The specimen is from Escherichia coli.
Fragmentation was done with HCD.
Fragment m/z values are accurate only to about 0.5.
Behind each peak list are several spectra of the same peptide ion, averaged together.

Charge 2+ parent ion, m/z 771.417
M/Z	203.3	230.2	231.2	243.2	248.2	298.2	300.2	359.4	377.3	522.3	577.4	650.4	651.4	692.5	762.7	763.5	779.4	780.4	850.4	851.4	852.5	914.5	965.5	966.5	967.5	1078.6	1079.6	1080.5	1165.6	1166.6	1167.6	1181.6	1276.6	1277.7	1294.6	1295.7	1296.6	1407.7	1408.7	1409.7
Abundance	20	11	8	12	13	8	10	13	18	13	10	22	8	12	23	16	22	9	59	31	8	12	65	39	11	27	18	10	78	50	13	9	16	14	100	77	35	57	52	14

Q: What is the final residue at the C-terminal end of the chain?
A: Arginine (R)

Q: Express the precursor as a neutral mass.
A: Result 1540.819 Da; calc: (m/z − 1.00728) × 2.

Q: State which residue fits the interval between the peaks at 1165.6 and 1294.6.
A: A gap of 129.0 fits glutamate (E), residue mass 129.0.

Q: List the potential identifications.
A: KL[Label:13C(6)]ESLDAEQSFIR
Conf.: confident

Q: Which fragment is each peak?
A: 1294.6: y11 | 1165.6: y10 | 1295.7: y11 iso1 | 965.5: y8 | 850.4: y7 | 1166.6: y10 iso1 | 966.5: y8 iso1 | 851.4: y7 iso1 | 1078.6: y9 | 762.7: precursor-H2O²⁺ | 650.4: y5 | 779.4: y6 | 1079.6: y9 iso1 | 377.3: b3 | 1276.6: y11-H2O | 359.4: b3-H2O | 248.2: b2 | 522.3: y4 | 692.5: b6 | 230.2: b2-H2O | 577.4: b5 | 780.4: y6 iso1 | 651.4: y5 iso1

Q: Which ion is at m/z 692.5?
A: The annotation at m/z 692.5 is b6, which stands for the first 6 residues (KLESLD), charge 1+.

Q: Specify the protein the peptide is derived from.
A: Transcriptional regulatory protein BaeR (baeR, P69228), residues 211 to 223.

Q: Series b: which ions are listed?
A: b2, b3, b5 and b6.

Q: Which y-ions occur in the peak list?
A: y4, y5, y6, y7, y8, y9, y10 and y11.